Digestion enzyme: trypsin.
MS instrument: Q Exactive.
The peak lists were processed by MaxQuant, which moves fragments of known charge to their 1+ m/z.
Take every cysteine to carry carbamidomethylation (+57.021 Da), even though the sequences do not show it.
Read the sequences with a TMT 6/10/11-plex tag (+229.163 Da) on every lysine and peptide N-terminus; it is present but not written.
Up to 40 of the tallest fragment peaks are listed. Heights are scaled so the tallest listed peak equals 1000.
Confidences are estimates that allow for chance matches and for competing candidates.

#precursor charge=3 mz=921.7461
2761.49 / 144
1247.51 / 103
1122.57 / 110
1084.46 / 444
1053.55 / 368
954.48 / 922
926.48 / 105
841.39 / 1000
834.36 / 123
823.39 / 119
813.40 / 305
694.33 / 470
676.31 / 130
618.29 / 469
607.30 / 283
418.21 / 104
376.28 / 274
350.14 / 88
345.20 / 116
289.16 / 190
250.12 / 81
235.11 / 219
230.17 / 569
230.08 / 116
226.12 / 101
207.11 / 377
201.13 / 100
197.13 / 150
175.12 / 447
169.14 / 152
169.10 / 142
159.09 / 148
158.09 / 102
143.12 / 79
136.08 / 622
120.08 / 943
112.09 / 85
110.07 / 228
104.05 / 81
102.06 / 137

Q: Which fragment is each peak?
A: 175.12 [y1]; 289.16 [y2]; 418.21 [y3]; 618.29 [y5]; 834.36 [y7]; 1084.46 [y9]; 345.20 [b1]; 607.30 [b3]; 694.33 [b4]; 841.39 [b5]; 954.48 [b6]; 1053.55 [b7]; 158.09 [y1-17]; 676.31 [b4-18]; 823.39 [b5-18]; 1122.57 [b8-18]; 813.40 [a5]; 926.48 [a6]; 207.11 [int SF-28]; 230.08 [int DN]; 235.11 [int SF]; 350.14 [int FDS]; 102.06 [imm(E)]; 112.09 [imm(R-17)]; 120.08 [imm(F)]; 136.08 [imm(Y)]; 230.17 [whole tag]

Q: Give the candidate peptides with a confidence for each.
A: DFDSFLVSFDNYYSTDAEENR - high, 99%

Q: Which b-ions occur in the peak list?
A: b1, b3, b4, b5, b6 and b7.

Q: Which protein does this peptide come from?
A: Methionine--tRNA ligase (metG, Q0K7K0), residues 82 to 102.

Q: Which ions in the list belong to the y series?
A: y1, y2, y3, y5, y7 and y9.